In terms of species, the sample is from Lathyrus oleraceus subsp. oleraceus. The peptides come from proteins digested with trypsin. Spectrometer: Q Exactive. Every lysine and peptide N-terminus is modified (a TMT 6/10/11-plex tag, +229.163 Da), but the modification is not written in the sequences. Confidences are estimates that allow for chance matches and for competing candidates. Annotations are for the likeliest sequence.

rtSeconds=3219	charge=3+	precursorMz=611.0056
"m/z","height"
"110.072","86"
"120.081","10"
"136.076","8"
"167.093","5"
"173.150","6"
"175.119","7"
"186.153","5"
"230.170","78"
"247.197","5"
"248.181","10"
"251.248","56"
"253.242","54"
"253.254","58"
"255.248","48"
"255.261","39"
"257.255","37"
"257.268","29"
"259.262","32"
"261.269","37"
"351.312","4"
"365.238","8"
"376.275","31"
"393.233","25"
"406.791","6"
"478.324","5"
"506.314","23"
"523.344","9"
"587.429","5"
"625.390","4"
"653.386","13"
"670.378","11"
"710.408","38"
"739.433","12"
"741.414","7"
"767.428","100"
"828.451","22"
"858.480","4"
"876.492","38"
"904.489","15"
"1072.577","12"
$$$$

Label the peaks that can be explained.
110.072 -> imm H; 120.081 -> imm F; 136.076 -> imm Y; 230.170 -> intact tag; 365.238 -> a1; 376.275 -> y1; 393.233 -> b1; 478.324 -> a2; 506.314 -> b2; 625.390 -> a3; 653.386 -> b3; 670.378 -> y3; 710.408 -> b4; 739.433 -> a5; 741.414 -> y4; 767.428 -> b5; 828.451 -> y5; 876.492 -> a6; 904.489 -> b6; 1072.577 -> b8-H2O

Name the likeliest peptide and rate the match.
1) YIFGGHVSAYMK [0.99]

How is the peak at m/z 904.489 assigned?
Peak m/z 904.489 -> b6: the first 6 residues (YIFGGH), charge 1+.

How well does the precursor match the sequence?
The mass error is +2.5 ppm, as the calculated m/z is 611.0041.

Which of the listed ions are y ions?
y1, y3, y4 and y5.

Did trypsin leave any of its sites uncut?
Count: 0.